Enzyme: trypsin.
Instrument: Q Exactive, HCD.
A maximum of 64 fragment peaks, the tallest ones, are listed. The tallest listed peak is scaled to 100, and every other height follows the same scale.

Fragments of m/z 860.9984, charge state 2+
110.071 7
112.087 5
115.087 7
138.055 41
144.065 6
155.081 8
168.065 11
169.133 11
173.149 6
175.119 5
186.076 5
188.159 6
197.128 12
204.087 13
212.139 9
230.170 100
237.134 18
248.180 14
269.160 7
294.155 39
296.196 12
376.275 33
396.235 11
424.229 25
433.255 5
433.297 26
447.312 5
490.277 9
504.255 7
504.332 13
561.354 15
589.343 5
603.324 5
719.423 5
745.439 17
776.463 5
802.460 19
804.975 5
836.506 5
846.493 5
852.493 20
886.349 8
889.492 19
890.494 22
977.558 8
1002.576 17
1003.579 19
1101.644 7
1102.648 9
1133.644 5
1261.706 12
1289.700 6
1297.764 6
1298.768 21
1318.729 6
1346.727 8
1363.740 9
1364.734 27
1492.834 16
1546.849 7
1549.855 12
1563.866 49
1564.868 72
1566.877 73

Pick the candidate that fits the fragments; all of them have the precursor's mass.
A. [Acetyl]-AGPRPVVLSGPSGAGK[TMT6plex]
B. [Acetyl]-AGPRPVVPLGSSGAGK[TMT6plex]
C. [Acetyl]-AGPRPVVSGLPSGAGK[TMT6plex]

A; [Acetyl]-AGPRPVVLSGPSGAGK[TMT6plex].

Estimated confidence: confident
Fragment ions:
y1 +K[TMT6plex]: 376.275
y2 +G: 433.297
y3 +A: 504.332
y4 +G: 561.354
y6 +PS: 745.439
y7 +G: 802.460
y8 +S: 889.492
y9 +L: 1002.576
y10 +V: 1101.644
y12 +PV: 1297.764
b4: 424.229
b7 +PVV: 719.423
b5-17: 504.255
b6-17: 603.324
a4: 396.235
int PVV: 296.196
Imm-R-17: 112.087
whole tag: 230.170
y9 M+1: 1003.579
y10 M+1: 1102.648